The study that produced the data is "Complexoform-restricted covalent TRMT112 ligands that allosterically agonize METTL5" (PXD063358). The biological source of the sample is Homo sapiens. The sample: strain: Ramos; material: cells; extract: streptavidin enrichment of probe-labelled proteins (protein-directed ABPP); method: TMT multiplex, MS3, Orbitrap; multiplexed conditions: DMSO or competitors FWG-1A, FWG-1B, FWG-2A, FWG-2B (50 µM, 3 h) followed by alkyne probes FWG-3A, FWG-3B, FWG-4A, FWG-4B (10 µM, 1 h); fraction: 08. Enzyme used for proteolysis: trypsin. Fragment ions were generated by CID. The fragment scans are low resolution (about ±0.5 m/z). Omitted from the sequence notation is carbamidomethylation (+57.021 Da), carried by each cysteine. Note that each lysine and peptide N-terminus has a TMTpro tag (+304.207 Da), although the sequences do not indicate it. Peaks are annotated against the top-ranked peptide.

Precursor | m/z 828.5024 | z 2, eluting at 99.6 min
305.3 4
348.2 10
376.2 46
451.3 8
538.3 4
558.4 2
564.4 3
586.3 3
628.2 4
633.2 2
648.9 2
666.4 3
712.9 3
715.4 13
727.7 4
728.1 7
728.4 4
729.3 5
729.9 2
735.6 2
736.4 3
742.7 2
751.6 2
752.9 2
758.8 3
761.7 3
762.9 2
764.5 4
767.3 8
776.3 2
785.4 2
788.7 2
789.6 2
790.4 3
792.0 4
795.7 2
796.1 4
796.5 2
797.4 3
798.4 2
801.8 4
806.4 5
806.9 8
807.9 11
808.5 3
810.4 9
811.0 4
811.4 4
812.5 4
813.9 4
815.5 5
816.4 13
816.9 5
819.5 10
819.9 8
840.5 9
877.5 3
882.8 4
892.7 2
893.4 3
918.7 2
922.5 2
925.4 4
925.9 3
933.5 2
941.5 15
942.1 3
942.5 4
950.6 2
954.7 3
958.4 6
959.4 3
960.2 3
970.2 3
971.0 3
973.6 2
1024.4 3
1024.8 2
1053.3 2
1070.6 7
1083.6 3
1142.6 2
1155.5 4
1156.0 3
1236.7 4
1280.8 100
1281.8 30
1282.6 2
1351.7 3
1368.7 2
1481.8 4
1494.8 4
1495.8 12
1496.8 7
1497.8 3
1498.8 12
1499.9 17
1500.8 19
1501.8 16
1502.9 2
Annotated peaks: 840.5 y7, 941.5 y8 +T, 1070.6 y9 +E, 1280.8 y11 +PL, 376.2 b1 +A, 586.3 b3 +PL, 715.4 b4 +E, 816.4 b5 +T, 1142.6 b8 +PTQ, 1368.7 b10 +LL, 1481.8 b11 +L, 1351.7 b10-NH3, 348.2 a1, 558.4 a3, 819.5 precursor-H2O++, 1281.8 y11 M+1
Best match: APLETPTQLLLR (confidence 99%)
Modifications: only the fixed ones
Formula: C69[13C]7H131N17[15N]2O21
Precursor error: -2.4 ppm
Share of listed intensity explained: 43%
Backbone bonds with an ion: 7 of 11
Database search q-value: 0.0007
Taxon: Homo sapiens
Neutral mass: 1654.990 Da